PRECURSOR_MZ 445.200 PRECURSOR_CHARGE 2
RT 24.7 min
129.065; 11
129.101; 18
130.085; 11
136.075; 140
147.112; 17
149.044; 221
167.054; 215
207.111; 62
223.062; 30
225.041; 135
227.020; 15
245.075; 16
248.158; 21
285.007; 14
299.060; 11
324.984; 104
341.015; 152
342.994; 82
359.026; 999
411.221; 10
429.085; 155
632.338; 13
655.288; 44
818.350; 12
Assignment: AYDEYTK
Certainty: 0.90
Explained intensity: 13%; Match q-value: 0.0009; Source protein: BMA-HSP-110 (bma-hsp-110, A0A0K0IYH1); Position in protein: 697-703; Measured neutral mass: 888.385 Da
Peak assignments: Imm-Y at 136.08; a2 at 207.11; y5 at 655.29; y2 at 248.16; y1-H2O at 129.10; y1 at 147.11; y6 at 818.35; y1-NH3 at 130.09; y3 at 411.22

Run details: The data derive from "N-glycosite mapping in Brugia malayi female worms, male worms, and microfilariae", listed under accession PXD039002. The specimen is from Brugia malayi. The sample: material: whole worms; time: adult female; treatment: PNGase F deglycosylation in 18O water; extract: total tryptic peptides (no enrichment). Enzymatic digestion was performed using trypsin. Acquired on Q Exactive with HCD.